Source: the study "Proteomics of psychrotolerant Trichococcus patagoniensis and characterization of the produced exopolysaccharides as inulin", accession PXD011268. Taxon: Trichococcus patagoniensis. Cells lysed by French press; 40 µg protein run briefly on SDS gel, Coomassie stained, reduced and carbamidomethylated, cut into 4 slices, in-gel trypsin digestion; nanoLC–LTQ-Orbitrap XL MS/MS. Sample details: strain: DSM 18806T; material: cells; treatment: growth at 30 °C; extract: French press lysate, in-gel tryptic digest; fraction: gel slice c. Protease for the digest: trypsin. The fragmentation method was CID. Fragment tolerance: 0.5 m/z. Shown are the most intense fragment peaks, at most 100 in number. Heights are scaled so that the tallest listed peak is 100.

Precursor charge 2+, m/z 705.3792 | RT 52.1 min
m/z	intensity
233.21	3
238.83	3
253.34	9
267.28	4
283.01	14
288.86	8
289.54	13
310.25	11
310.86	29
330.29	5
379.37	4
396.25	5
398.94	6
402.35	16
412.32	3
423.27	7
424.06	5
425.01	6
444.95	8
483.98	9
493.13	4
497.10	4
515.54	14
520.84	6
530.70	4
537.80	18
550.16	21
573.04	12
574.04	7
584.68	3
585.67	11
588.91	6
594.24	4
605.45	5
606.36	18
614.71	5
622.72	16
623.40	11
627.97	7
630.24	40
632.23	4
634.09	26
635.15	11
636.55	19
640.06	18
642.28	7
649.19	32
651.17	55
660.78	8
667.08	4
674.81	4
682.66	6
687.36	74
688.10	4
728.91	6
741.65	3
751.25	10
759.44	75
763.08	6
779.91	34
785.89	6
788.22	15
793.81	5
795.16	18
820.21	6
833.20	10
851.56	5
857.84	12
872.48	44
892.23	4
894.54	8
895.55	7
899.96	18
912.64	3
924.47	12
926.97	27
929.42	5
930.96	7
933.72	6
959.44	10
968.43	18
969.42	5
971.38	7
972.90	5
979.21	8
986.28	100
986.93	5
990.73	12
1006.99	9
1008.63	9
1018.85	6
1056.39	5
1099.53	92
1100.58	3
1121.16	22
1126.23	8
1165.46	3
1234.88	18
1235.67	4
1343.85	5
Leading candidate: YFINIEDILNR
Match confidence: high, 99%
Other possibilities: none
Molecular formula: C65H100N16O19
Error: +6.2 ppm
Share of listed intensity explained: 40%
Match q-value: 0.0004
Species: Trichococcus patagoniensis
Neutral mass: 1408.744 Da
Order not fixed by the main ion series: Y1-F2, D7-L9, N10-R11
Fragment matches:
m/z 283.01: a2+
m/z 288.86: y2+
m/z 310.86: b2+
m/z 497.10: y4-H2O+
m/z 550.16: y9++
m/z 630.24: y5+
m/z 634.09: b5-NH3+
m/z 635.15: b5-NH3+ isotope
m/z 651.17: b5+
m/z 759.44: y6+
m/z 872.48: y7+
m/z 968.43: y8-H2O+
m/z 986.28: y8+
m/z 1099.53: y9+
m/z 1100.58: y9+ isotope